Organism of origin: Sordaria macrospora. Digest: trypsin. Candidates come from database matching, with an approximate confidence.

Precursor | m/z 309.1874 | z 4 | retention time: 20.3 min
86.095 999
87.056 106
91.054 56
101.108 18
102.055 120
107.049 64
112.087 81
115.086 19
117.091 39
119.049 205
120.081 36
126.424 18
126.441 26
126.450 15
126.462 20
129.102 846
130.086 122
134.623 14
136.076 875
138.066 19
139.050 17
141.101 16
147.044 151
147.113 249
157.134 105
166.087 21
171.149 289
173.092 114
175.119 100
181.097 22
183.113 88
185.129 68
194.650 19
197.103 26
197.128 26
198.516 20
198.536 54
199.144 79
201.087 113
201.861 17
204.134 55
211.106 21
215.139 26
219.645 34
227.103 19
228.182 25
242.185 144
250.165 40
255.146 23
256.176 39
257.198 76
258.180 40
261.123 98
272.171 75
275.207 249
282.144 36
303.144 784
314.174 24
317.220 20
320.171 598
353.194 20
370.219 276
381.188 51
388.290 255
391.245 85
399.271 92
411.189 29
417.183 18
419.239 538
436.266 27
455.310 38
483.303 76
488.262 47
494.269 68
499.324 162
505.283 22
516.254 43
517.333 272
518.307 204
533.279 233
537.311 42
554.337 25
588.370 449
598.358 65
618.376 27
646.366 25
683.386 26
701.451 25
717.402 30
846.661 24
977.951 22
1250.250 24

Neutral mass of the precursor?
1232.720 Da, where the mass equals 4 times (m/z − 1.00728).

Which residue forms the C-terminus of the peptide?
K (lysine).

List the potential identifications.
{"YRVNLAEIKK": "99%"}

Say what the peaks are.
86.095 is imm L/I | 87.056 is imm N | 101.108 is imm K | 102.055 is imm E | 112.087 is imm R-NH3 | 129.102 is y1-H2O | 130.086 is y1-NH3 | 136.076 is imm Y | 147.113 is y1 | 157.134 is internal-LA-CO | 173.092 is internal-AE-CO | 185.129 is internal-LA | 194.650 is y3^2 | 201.087 is internal-AE | 228.182 is internal-RV-CO | 242.185 is internal-IK | 250.165 is y4-H2O^2 | 256.176 is internal-RV | 257.198 is y2-H2O | 258.180 is y2-NH3 | 275.207 is y2 | 303.144 is b2-NH3 | 320.171 is b2 | 370.219 is internal-RVN | 388.290 is y3 | 391.245 is a3 | 419.239 is b3 | 483.303 is internal-RVNL | 499.324 is y4-H2O | 505.283 is a4 | 516.254 is b4-NH3 | 517.333 is y4 | 533.279 is b4 | 588.370 is y5 | 646.366 is b5 | 701.451 is y6 | 717.402 is b6

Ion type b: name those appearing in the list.
b2, b3, b4, b5 and b6.

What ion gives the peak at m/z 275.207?
The ion y2 accounts for m/z 275.207: the last 2 residues (KK), charge 1+.

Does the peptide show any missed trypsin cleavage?
2 missed, following R2 and K9.

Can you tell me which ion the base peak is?
That's imm L/I at m/z 86.095, in other words the immonium ion of leucine or isoleucine.